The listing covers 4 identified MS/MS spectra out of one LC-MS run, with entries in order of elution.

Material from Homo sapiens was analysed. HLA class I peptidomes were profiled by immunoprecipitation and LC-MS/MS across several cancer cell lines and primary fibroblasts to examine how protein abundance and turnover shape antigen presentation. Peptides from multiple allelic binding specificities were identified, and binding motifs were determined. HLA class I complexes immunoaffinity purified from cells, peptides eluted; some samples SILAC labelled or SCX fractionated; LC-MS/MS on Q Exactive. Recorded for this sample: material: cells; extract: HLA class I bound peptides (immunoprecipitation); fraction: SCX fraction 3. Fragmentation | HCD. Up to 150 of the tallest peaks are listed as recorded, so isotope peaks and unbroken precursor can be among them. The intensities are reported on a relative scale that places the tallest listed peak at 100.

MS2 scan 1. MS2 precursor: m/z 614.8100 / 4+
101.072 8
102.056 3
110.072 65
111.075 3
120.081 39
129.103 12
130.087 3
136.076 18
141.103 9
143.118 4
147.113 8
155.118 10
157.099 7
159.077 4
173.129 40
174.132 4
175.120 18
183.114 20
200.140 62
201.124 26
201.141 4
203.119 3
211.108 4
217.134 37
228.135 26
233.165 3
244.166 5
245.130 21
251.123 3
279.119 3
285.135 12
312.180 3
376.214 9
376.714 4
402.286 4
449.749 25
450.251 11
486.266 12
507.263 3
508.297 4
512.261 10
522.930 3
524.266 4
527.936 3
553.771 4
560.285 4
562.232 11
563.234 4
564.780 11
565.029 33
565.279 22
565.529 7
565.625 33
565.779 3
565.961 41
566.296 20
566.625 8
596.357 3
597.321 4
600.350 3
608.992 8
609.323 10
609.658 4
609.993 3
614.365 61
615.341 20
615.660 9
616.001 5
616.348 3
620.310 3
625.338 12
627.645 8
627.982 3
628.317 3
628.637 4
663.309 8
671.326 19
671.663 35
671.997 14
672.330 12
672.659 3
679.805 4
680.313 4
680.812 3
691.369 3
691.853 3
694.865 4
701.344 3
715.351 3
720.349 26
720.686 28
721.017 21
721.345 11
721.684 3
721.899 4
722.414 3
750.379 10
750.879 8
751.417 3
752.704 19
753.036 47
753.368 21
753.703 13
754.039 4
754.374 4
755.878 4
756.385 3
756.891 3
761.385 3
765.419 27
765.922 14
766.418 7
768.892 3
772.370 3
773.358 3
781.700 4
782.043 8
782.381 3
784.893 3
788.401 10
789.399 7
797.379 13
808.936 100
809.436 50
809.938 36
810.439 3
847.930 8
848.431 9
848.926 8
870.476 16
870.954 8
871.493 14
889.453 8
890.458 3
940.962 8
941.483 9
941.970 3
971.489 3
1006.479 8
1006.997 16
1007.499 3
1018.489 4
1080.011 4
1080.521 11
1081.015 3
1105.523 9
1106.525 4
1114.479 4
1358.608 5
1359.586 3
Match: LSPFMADIRDAPQ[+0.9840]DFHPDRVK
Confidence: 0.98
Elemental formula: C109H166N30O33S | Calculated monoisotopic mass: 2455.1954 Da | Share of listed intensity explained: 44% | Order not fixed by the main ion series: A6-D7, R9-A11, P12-Q13, H16-D18, R19-V20
Identified fragments: 110.072 is immonium H, 753.036 is y(19)+++ 13C, 565.961 is y(14)+++ 13C, 173.129 is a(2), 120.081 is immonium F, 671.663 is y(17)+++ 13C, 565.625 is y(14)+++, 720.686 is y(18)+++ 13C, 720.349 is y(18)+++, 201.124 is b(2), 449.749 is y(7)++, 565.279 is b(10)-NH3++, 721.017 is y(18)+++ 13C2, 753.368 is y(19)+++ 13C2, 183.114 is b(2)-H2O, 566.296 is y(14)+++ 13C2, 752.704 is y(19)+++, 671.326 is y(17)+++, 671.997 is y(17)+++ 13C2, 753.703 is y(19)+++ 13C3, 672.330 is y(17)+++ 13C3, 129.103 is y(1)-H2O, 721.345 is y(18)+++ 13C3, 450.251 is y(7)++ 13C, 1080.521 is y(18)++ 13C, 564.780 is b(10)-H2O++, 562.232 is int PFMAD, 848.431 is y(14)++ 13C, 376.214 is y(6)++, 627.645 is y(16)+++, 940.962 is y(16)++, 847.930 is y(14)++, 848.926 is y(14)++ 13C2, 566.625 is y(14)+++ 13C3, 147.113 is y(1), 1006.479 is y(17)++, 1080.011 is y(18)++, 781.700 is y(20)+++, 376.714 is y(6)++ 13C, 174.132 is a(2) 13C, 402.286 is y(3), 563.234 is int PFMAD 13C, 1081.015 is y(18)++ 13C2, 507.263 is y(8)++, 130.087 is y(1)-NH3, 751.417 is y(6), 111.075 is immonium H 13C, 527.936 is y(13)+++, 628.317 is y(16)+++ 13C2, 565.779 is b(10)-NH3++ 13C, 620.310 is y(10)++, 596.357 is y(5)-H2O, 627.982 is y(16)+++ 13C

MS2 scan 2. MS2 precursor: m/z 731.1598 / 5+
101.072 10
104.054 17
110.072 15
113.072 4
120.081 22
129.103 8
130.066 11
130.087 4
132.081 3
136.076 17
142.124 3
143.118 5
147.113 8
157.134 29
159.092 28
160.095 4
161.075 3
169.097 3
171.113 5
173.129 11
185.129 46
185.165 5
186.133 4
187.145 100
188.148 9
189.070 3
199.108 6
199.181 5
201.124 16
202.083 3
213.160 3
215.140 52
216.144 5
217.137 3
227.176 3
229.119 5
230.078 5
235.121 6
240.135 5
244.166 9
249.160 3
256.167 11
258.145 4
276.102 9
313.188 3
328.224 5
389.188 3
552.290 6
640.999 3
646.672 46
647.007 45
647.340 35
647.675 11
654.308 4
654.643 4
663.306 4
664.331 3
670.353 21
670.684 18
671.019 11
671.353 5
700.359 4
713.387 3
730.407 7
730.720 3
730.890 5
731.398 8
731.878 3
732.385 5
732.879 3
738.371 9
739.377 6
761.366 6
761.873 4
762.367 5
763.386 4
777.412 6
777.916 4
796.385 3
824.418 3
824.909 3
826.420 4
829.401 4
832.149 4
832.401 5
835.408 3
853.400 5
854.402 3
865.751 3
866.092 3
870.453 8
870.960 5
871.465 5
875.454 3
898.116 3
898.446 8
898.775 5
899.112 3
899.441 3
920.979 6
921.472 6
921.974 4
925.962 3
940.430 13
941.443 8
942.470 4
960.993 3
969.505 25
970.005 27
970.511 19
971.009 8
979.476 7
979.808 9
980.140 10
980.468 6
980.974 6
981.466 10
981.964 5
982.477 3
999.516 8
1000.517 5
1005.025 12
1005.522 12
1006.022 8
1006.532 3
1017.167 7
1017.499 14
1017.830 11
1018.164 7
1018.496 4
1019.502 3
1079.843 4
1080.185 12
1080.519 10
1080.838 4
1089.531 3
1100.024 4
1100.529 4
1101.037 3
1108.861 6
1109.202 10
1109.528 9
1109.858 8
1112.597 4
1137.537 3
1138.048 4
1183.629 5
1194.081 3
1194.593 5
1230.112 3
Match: TLISGMIDEPHAIVVDPLRGTM[+15.9949]YWSDWGNHPK
Confidence: 0.95
Elemental formula: C164H247N43O48S2 | Calculated monoisotopic mass: 3650.7650 Da | Share of listed intensity explained: 40% | Order not fixed by the main ion series: T1-L2, G5-M6, D8-E9, H11-A12, V14-D16, P17-W24, G28-H30
Identified fragments: 187.145 is a(2), 215.140 is b(2), 159.092 is immonium W, 104.054 is immonium M, 136.076 is immonium Y, 110.072 is immonium H, 1017.499 is y(26)+++ 13C, 940.430 is y(8), 1080.185 is y(28)+++ 13C, 1017.830 is y(26)+++ 13C2, 1080.519 is y(28)+++ 13C2, 980.140 is y(25)+++ 13C2, 1109.202 is y(29)+++ 13C, 276.102 is int SGM, 188.148 is a(2) 13C, 979.808 is y(25)+++ 13C, 738.371 is y(6), 244.166 is y(2), 1109.528 is y(29)+++ 13C2, 898.446 is y(23)+++ 13C, 147.113 is y(1), 129.103 is y(1)-H2O, 1109.858 is y(29)+++ 13C3, 1018.164 is y(26)+++ 13C3, 1017.167 is y(26)+++, 979.476 is y(25)+++, 552.290 is y(5), 980.468 is y(25)+++ 13C3, 1108.861 is y(29)+++, 739.377 is y(6) 13C, 216.144 is b(2) 13C, 898.775 is y(23)+++ 13C2, 853.400 is y(7), 328.224 is b(3), 240.135 is int ISG-H2O, 654.643 is y(16)+++ 13C, 654.308 is y(16)+++, 1079.843 is y(28)+++, 160.095 is immonium W 13C, 1138.048 is y(19)++ 13C, 942.470 is b(9)-H2O, 258.145 is int ISG, 130.087 is y(1)-NH3, 1137.537 is y(19)++, 389.188 is int ISGM, 1194.081 is y(20)++, 898.116 is y(23)+++, 866.092 is y(22)+++ 13C, 854.402 is y(7) 13C, 899.112 is y(23)+++ 13C3, 865.751 is y(22)+++, 796.385 is y(20)+++

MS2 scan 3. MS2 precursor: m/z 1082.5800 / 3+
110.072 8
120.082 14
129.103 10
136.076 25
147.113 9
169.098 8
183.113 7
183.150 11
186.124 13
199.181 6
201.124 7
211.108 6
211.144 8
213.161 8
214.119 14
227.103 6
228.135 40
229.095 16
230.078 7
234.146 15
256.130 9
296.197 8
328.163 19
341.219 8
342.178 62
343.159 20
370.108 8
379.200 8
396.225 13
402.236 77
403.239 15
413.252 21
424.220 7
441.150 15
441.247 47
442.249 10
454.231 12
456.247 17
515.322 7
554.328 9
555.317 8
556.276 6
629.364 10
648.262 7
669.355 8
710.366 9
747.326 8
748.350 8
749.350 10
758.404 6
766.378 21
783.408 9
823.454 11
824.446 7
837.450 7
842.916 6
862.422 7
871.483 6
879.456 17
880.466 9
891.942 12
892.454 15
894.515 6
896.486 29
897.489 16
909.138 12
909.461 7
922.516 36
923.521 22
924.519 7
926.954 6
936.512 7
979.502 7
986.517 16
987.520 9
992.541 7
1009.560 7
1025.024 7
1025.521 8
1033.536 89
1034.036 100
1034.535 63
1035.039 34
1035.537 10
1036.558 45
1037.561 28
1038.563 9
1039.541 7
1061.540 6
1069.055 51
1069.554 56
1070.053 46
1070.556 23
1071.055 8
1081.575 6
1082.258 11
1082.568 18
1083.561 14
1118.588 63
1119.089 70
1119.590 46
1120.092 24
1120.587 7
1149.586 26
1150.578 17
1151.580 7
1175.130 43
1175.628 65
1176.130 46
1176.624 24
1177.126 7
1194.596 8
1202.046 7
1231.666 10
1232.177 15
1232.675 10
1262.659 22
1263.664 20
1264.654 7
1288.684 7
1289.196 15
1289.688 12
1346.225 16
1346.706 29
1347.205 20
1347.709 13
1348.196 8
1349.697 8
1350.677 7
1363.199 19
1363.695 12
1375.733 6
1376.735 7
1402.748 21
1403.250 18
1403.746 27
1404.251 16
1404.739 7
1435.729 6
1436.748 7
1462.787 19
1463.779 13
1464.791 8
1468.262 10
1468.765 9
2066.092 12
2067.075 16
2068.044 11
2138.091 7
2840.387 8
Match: INNVIDNLIVAPGTFEVQIEEVRQVGSYK selected as M+1
Confidence: 0.90
Elemental formula: C145H234N38O46 | Calculated monoisotopic mass: 3243.7139 Da | Share of listed intensity explained: 64% | Order not fixed by the main ion series: I1-N2, P12-V17, Q18-I19, R23-Q24, G26-S27
Identified fragments: 1034.036 is y(18)++ 13C, 1033.536 is y(18)++, 1119.089 is y(20)++ 13C, 1175.628 is y(21)++ 13C, 1034.535 is y(18)++ 13C2, 1118.588 is y(20)++, 342.178 is b(3), 1069.554 is y(19)++ 13C, 1069.055 is y(19)++, 441.247 is b(4), 1119.590 is y(20)++ 13C2, 1070.053 is y(19)++ 13C2, 1176.130 is y(21)++ 13C2, 1175.130 is y(21)++, 228.135 is b(2), 1035.039 is y(18)++ 13C3, 1346.706 is b(24)++, 896.486 is b(8), 1403.746 is y(25)++ 13C2, 136.076 is immonium Y, 1120.092 is y(20)++ 13C3, 1176.624 is y(21)++ 13C3, 1070.556 is y(19)++ 13C3, 413.252 is a(4), 1402.748 is y(25)++, 766.378 is b(7)-NH3, 1347.205 is b(24)++ 13C, 328.163 is int NNV, 1403.250 is y(25)++ 13C, 456.247 is int IDNL, 879.456 is b(8)-NH3, 1404.251 is y(25)++ 13C3, 1346.225 is y(24)++, 897.489 is b(8) 13C, 229.095 is int NN, 1289.196 is y(23)++ 13C, 1232.177 is y(22)++ 13C, 120.082 is immonium F, 214.119 is int NV, 186.124 is int NV-CO, 1347.709 is b(24)++ 13C2, 454.231 is y(4), 2066.092 is y(18), 1289.688 is y(23)++ 13C2, 129.103 is y(1)-H2O, 1232.675 is y(22)++ 13C2, 1231.666 is y(22)++, 1468.262 is b(27)++, 442.249 is b(4) 13C, 1468.765 is b(27)++ 13C, 880.466 is b(8)-NH3 13C, 554.328 is b(5), 783.408 is b(7), 256.130 is int PGT, 147.113 is y(1), 669.355 is b(6), 341.219 is int NLI, 379.200 is y(3)-H2O, 1194.596 is y(10), 1025.521 is y(18)-NH3++ 13C, 213.161 is int VI, 169.098 is int AP, 424.220 is b(4)-NH3, 936.512 is y(8), 992.541 is b(9)-NH3, 1288.684 is y(23)++, 1025.024 is y(18)-NH3++, 1009.560 is b(9), 230.078 is int DN, 837.450 is y(7), 211.108 is b(2)-NH3, 1435.729 is y(12)

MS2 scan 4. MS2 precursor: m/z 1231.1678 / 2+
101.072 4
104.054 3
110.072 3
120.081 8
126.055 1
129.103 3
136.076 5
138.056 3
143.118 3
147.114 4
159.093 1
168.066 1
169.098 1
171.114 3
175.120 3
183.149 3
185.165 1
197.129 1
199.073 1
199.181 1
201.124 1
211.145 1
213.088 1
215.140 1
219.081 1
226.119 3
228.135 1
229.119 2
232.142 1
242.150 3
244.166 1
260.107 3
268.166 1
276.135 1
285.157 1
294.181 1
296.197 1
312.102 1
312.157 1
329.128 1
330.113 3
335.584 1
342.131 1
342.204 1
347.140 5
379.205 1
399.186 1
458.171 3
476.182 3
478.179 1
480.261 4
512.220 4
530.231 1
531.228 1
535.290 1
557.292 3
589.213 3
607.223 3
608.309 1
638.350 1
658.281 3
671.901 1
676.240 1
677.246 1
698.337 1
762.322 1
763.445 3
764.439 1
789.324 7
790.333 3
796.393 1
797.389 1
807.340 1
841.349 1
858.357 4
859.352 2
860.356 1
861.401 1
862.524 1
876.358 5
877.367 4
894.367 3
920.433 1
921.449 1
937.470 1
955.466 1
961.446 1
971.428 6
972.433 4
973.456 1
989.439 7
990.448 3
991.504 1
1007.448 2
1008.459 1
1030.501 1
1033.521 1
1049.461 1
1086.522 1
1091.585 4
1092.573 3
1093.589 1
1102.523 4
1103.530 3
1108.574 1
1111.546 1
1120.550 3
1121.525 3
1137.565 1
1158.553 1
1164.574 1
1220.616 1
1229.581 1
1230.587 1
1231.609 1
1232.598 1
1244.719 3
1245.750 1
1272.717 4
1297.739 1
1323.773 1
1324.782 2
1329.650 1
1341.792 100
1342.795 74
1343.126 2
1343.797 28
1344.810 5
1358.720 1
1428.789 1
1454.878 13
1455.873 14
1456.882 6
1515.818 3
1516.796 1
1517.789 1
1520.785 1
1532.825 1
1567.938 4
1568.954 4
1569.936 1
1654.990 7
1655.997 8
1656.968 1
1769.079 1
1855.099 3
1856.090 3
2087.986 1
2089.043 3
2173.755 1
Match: ESMQMSLSLLPPTALVGLITFGR
Confidence: 0.99
Elemental formula: C110H185N27O32S2 | Calculated monoisotopic mass: 2460.3120 Da | Share of listed intensity explained: 72% | Order not fixed by the main ion series: E1-Q4, S6-L7, P12-L15, G17-I19
Identified fragments: 1341.792 is y(13), 1342.795 is y(13) 13C, 1343.797 is y(13) 13C2, 1455.873 is y(14) 13C, 1454.878 is y(14), 120.081 is immonium F, 1655.997 is y(16) 13C, 989.439 is b(9)-H2O, 789.324 is b(7)-H2O, 1654.990 is y(16), 1456.882 is y(14) 13C2, 876.358 is b(8)-H2O, 1344.810 is y(13) 13C3, 347.140 is int SMQ, 1568.954 is y(15) 13C, 1102.523 is b(10)-H2O, 480.261 is y(4), 877.367 is b(8)-H2O 13C, 101.072 is immonium Q, 1567.938 is y(15), 458.171 is b(4)-H2O, 260.107 is int MQ, 1103.530 is b(10)-H2O 13C, 1244.719 is y(12), 330.113 is b(3)-H2O, 790.333 is b(7)-H2O 13C, 990.448 is b(9)-H2O 13C, 589.213 is b(5)-H2O, 143.118 is int GL-CO, 476.182 is b(4), 1120.550 is b(10), 104.054 is immonium M, 1855.099 is y(18), 171.114 is int GL, 175.120 is y(1), 607.223 is b(5), 763.445 is y(7), 183.149 is int LP-CO, 1856.090 is y(18) 13C, 894.367 is b(8), 1324.782 is y(13)-NH3, 1007.448 is b(9), 232.142 is y(2), 676.240 is b(6)-H2O, 379.205 is y(3), 201.124 is int SL, 219.081 is int SM, 862.524 is y(8), 211.145 is int LP, 1008.459 is b(9) 13C, 197.129 is int IT-H2O, 329.128 is int SMQ-H2O, 1323.773 is y(13)-H2O, 478.179 is int SMQM, 199.073 is b(2)-H2O, 215.140 is int IT, 807.340 is b(7), 677.246 is b(6)-H2O 13C